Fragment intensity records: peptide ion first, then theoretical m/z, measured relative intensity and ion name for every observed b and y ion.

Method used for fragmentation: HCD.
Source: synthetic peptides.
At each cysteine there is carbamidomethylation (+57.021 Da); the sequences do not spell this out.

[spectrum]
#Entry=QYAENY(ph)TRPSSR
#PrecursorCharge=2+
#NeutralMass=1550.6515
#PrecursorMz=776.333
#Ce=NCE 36
#mz	norm. int.	Annotation
1260.537	18.0	y10
1189.500	13.0	y9
1060.457	8.0	y8
712.304	23.0	y11^2
703.385	15.0	y6
630.772	28.0	y10^2
595.253	8.0	y9^2
530.732	33.0	y8^2
473.711	4.0	y7^2
446.236	100.0	y4
363.166	13.0	b3
352.196	8.0	y6^2
349.183	5.0	y3
292.129	19.0	b2
262.151	7.0	y2
175.119	46.0	y1

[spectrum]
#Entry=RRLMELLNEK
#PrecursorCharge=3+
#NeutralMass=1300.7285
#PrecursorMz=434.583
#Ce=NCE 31
#mz	norm. int.	Annotation
1026.588	1.0	b8
912.545	2.0	b7
799.461	5.0	b6
686.377	2.0	b5
616.366	4.0	y5
578.319	45.0	b9^2
513.797	100.0	b8^2
503.282	5.0	y4
456.776	63.0	b7^2
400.234	54.0	b6^2
390.198	8.0	y3
343.692	48.0	b5^2
279.171	1.0	b4^2
276.155	9.0	y2
157.108	2.0	b2^2
147.113	34.0	y1

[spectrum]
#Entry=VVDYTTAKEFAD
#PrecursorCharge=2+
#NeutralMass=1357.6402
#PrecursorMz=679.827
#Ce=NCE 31
#mz	norm. int.	Annotation
1259.579	11.0	y11
1160.511	76.0	y10
1154.573	14.0	b10
1045.484	26.0	y9
1007.504	20.0	b9
882.420	58.0	y8
781.373	47.0	y7
750.367	10.0	b7
609.288	35.0	y5
578.282	7.0	b5
504.256	6.0	b9^2
481.193	5.0	y4
477.234	10.0	b4
314.171	100.0	b3
205.082	33.0	y2
199.144	97.0	b2
134.045	19.0	y1

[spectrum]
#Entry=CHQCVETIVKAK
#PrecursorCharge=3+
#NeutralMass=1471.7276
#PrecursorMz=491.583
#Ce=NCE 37
#mz	norm. int.	Annotation
915.345	2.0	b7
814.297	14.0	b6
788.488	21.0	y7
685.254	26.0	b5
659.445	44.0	y6
586.186	100.0	b4
558.397	27.0	y5
458.176	2.0	b7^2
445.313	78.0	y4
426.155	68.0	b3
346.245	55.0	y3
343.131	2.0	b5^2
330.226	2.0	y6^2
298.097	75.0	b2
293.597	21.0	b4^2
279.702	3.0	y5^2
218.150	43.0	y2
213.581	7.0	b3^2
147.113	21.0	y1

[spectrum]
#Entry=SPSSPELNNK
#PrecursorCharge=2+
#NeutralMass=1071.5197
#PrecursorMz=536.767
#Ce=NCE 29
#mz	norm. int.	Annotation
801.410	26.0	y7
714.378	100.0	y6
617.325	4.0	y5
493.251	4.0	y9^2
488.283	7.0	y4
401.209	7.0	y7^2
375.199	5.0	y3
359.156	3.0	b4
357.693	38.0	y6^2
272.124	1.0	b3
261.156	5.0	y2
185.092	37.0	b2
147.113	3.0	y1